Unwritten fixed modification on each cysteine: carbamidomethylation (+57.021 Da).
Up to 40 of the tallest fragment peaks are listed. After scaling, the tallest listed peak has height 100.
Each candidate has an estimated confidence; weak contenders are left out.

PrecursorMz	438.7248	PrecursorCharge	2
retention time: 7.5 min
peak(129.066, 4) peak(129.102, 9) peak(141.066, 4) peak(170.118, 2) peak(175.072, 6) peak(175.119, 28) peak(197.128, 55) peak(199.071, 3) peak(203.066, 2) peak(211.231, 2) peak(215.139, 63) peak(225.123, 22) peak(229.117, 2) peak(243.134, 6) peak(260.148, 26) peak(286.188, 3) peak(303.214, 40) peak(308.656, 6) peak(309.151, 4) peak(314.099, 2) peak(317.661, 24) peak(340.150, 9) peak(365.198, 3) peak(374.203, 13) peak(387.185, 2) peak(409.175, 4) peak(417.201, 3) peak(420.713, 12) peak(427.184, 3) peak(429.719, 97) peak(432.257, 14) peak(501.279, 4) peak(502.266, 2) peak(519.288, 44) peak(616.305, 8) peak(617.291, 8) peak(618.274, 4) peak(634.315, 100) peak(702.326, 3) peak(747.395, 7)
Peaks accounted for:
ion	m/z
internal DS-CO	175.072
y1	175.119
internal DS	203.066
a2	215.139
b2-H2O	225.123
internal LD	229.117
b2	243.134
y4(2+)	260.148
y2-NH3	286.188
y2	303.214
y5-H2O(2+)	308.656
y5-NH3(2+)	309.151
y5(2+)	317.661
b3-H2O	340.150
y6-H2O(2+)	365.198
y6(2+)	374.203
b4-H2O	427.184
precursor-H2O(2+)	429.719
y3	432.257
y4-H2O	501.279
y4-NH3	502.266
y4	519.288
y5-H2O	616.305
y5-NH3	617.291
y5	634.315
b6	702.326
y6	747.395
Possible peptides:
  ELDSEKR	99%
Modifications: none; Calculated monoisotopic mass: 875.4349 Da; Precursor error: +0.2 ppm; Intensity explained: 84%; Cleavages seen: 6 of 6; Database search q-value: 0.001

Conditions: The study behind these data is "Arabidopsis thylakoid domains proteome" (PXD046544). Species sampled: Arabidopsis thaliana. The sample: strain: Col-0; genotype: wild type; material: thylakoid grana fraction. The digesting enzyme was trypsin. Acquisition details: instrument Q Exactive, fragmentation HCD.